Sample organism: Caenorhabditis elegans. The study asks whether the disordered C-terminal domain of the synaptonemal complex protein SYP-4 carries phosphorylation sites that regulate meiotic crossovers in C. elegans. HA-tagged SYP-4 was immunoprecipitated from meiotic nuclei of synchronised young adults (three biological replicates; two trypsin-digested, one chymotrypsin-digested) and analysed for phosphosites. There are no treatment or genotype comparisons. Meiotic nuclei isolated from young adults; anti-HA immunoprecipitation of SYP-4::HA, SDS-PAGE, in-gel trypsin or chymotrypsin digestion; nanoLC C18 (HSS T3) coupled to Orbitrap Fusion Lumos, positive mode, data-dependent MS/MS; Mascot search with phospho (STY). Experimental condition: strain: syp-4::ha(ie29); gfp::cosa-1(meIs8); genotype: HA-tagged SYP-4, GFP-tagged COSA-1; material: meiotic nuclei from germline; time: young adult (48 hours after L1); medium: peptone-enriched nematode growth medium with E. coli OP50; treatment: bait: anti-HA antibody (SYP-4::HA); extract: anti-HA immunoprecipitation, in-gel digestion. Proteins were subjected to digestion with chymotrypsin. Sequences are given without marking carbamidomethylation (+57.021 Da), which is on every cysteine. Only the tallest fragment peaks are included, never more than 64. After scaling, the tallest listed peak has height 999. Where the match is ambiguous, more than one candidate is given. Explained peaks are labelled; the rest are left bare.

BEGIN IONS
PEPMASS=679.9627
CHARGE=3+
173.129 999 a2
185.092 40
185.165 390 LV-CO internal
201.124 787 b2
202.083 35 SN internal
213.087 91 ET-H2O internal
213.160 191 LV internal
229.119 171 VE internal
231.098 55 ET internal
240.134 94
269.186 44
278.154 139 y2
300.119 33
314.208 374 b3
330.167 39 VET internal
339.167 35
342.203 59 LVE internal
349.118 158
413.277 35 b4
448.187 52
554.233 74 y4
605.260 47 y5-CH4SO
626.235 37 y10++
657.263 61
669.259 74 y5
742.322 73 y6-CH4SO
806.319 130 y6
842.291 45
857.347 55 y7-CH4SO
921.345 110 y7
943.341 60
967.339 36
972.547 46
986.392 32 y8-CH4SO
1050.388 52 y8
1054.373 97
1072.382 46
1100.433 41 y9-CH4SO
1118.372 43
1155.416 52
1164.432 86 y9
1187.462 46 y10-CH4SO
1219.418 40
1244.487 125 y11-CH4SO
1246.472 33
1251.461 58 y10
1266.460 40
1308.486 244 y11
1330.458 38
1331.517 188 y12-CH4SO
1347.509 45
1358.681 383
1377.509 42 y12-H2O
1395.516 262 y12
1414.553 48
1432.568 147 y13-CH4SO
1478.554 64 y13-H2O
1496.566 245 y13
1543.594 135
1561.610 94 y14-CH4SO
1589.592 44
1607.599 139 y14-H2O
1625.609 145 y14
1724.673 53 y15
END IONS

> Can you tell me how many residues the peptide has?
Its length is 18 residues.

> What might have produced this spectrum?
{"SILVETSGSNEDHDM(+15.99)EKM": "99%"}

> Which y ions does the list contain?
y2, y4, y5, y6, y7, y8, y9, y10, y11, y12, y13, y14 and y15.

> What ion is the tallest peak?
Peak at m/z 173.129, assigned a2: the first 2 residues (SI), charge 1+, minus CO.

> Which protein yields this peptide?
D-2-hydroxyglutarate dehydrogenase, mitochondrial (dhgd-1, G5EE46), residues 307 to 324.

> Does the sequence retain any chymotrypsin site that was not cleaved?
1, after L3.